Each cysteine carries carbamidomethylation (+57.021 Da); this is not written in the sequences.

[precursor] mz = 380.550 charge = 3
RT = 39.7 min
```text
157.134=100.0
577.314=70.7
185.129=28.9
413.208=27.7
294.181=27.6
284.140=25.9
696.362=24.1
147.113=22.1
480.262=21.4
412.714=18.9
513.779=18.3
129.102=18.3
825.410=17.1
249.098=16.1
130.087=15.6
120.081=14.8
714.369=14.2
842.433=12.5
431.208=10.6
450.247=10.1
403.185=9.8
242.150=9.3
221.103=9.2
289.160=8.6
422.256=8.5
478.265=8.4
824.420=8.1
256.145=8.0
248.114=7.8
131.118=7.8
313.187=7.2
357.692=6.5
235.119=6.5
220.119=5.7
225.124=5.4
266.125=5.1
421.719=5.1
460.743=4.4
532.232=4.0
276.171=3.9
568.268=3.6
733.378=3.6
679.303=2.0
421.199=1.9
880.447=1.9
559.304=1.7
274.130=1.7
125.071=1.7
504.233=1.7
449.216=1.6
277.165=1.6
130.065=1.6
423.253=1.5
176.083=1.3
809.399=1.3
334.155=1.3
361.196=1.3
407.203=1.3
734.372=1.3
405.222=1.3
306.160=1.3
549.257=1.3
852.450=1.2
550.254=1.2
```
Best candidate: IAIQHPWFK
Confidence: very strong, 99%
Not ruled out: nothing close
Modified residues: none
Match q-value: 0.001
Species: Bos taurus
Observed mass: 1138.628 Da
Termini: one end was not made by the enzyme
Residues the ladder does not order: none
Peak identities: immonium F (120.081), y1-H2O (129.102), y1-NH3 (130.087), y1 (147.113), a2 (157.134), b2 (185.129), internal HP (235.119), internal IQ (242.150), internal PW-CO (256.145), internal QH (266.125), y2-H2O (276.171), internal PW (284.140), y4(2+) (289.160), y2 (294.181), internal WF-CO (306.160), internal AIQ (313.187), internal WF (334.155), y5(2+) (357.692), y6-NH3(2+) (413.208), internal HPW (421.199), y6(2+) (421.719), internal PWF (431.208), internal AIQH (450.247), y7(2+) (478.265), y3 (480.262), y8(2+) (513.779), internal QHPW (549.257), y4-H2O (559.304), internal HPWF (568.268), y4 (577.314), y5 (714.369), y6-NH3 (825.410), y6 (842.433)

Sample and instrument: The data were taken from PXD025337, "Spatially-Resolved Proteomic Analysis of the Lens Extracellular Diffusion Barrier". The sample material stems from Bos taurus. Conditions of this sample: material: lens cortex (laser capture microdissected). Proteolysis: trypsin. Spectra were recorded on Q Exactive Plus using HCD fragmentation.